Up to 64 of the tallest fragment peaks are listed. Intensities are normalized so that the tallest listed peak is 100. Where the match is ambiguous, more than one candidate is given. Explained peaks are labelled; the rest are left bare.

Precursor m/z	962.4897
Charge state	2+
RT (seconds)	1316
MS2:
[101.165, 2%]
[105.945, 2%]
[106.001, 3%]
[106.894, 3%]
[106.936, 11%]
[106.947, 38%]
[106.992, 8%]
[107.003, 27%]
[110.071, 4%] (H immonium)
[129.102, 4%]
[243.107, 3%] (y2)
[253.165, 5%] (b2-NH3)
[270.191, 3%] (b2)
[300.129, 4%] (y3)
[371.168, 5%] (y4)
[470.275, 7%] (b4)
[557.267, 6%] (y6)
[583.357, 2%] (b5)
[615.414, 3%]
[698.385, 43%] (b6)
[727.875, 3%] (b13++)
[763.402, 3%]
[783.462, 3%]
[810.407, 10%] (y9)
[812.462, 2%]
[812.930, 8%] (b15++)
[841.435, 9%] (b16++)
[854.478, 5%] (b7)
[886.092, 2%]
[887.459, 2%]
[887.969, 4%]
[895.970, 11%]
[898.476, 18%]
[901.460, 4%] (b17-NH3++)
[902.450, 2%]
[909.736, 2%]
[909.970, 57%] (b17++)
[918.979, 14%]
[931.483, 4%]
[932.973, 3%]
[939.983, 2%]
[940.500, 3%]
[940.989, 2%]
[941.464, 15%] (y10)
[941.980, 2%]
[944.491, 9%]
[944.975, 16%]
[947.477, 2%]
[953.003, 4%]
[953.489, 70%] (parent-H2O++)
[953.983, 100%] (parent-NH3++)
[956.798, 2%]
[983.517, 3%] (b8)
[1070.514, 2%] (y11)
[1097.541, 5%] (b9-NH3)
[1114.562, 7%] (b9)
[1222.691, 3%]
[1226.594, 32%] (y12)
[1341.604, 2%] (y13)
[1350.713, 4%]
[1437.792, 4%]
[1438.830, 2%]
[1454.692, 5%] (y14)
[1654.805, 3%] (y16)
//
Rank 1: IRAELDREMPGVSVAGHS
Match probability: 99%
Lower-ranked matches: none in contention
Formula: C80H134N26O27S | Precursor mass error: +0.8 ppm | Protein match: Sodium/hydrogen exchanger (Amuc_0711, B2UQ13) | Location: 564-581 | Measured neutral mass: 1922.965 Da

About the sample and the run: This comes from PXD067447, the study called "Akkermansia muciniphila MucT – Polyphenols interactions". Derived from Akkermansia muciniphila ATCC BAA-835. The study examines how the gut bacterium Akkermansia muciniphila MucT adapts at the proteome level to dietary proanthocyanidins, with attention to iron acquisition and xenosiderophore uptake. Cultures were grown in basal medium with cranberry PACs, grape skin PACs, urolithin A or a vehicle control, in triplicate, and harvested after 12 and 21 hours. Recorded for this sample: strain: MucT (ATCC BAA-835); material: cells; medium: basal medium; treatment: vehicle control; time: 12 h. Proteins were cut into peptides with trypsin. Tandem mass spectra were obtained on Orbitrap Exploris 480 by means of HCD fragmentation.